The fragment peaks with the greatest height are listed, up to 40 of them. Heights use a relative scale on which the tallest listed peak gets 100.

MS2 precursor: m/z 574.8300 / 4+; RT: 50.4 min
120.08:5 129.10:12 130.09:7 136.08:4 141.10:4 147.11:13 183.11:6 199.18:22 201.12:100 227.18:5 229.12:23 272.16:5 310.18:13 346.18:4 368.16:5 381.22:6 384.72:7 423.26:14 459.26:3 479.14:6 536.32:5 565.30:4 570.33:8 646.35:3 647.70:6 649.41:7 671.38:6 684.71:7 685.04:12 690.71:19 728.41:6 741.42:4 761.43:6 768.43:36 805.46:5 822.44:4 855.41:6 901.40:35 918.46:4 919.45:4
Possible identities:
#1 LIESMLKNLSRIHPVSTMVK (fairly high, 90%)
Modifications: none; Monoisotopic mass: 2295.2807 Da; Intensity explained: 36%; Organism: Homo sapiens
Peaks accounted for: 129.10 is y1-H2O | 130.09 is y1-NH3 | 147.11 is y1 | 199.18 is a2 | 227.18 is b2 | 381.22 is y7^2+ | 565.30 is y5 | 570.33 is prec-H2O^4+ | 646.35 is y6-H2O | 647.70 is y17^3+ | 690.71 is y18^3+ | 728.41 is y19^3+ | 741.42 is y13^2+ | 761.43 is y7 | 768.43 is b13^2+ | 805.46 is y14^2+

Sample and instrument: Sampled organism(s): Homo sapiens. Peptide fragmentation: HCD.